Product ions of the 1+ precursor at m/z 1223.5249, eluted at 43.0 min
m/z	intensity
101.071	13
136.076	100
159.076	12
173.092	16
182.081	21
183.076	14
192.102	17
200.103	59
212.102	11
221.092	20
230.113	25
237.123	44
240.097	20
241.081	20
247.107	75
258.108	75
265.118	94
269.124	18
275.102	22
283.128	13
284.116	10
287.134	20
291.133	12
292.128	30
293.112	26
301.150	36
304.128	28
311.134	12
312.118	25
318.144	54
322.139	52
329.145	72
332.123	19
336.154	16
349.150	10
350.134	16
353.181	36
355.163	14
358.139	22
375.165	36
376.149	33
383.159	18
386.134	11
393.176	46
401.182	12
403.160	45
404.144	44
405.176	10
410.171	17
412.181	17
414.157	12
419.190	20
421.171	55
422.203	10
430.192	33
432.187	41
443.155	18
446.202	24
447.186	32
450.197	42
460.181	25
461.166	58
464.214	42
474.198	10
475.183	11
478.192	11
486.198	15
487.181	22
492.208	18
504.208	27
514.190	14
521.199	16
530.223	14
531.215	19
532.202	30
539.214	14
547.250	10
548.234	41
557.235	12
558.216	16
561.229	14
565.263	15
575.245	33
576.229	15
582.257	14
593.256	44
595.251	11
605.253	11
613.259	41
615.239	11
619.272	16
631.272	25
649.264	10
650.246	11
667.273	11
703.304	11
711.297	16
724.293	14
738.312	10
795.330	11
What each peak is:
182.081  y1
283.128  y2
631.272  y6
265.118  b2
336.154  b3
464.214  b4
593.256  b5
322.139  y3-H2O
393.176  y4-H2O
450.197  y5-H2O
613.259  y6-H2O
575.245  b5-H2O
576.229  b5-NH3
738.312  b6-H2O
795.330  b7-H2O
237.123  a2
565.263  a5
212.102  internal-AGT-H2O
230.113  internal-AGT
287.134  internal-GAGT
292.128  internal-YGA
301.150  internal-TAQ
311.134  internal-AQE-H2O
329.145  internal-AQE
332.123  internal-EYG-H2O
349.150  internal-YGAG
350.134  internal-EYG
403.160  internal-QEY-H2O
421.171  internal-QEY
430.192  internal-TAQE
478.192  internal-QEYG
492.208  internal-AQEY
101.071  Q immonium
136.076  Y immonium
Peptide: YTAQEYGAGTY
Conf.: 0.99
Next best: none
Modifications: none | Theoretical neutral mass: 1222.5142 Da | Share of listed intensity explained: 43% | Bonds covered: 6 of 10 | Neutral mass: 1222.518 Da | Order taken from the database: Y1-T2, Y6-G9

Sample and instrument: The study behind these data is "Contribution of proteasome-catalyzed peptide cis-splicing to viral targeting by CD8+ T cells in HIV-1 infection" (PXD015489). Material from Homo sapiens was analysed. Conditions of this sample: strain: C8166; material: T cell line cells; treatment: uninfected; extract: HLA class I-bound peptides (W6/32 immunoprecipitation). No protease step here; the peptides were measured undigested. The experiment used Orbitrap Fusion Lumos as its mass spectrometer.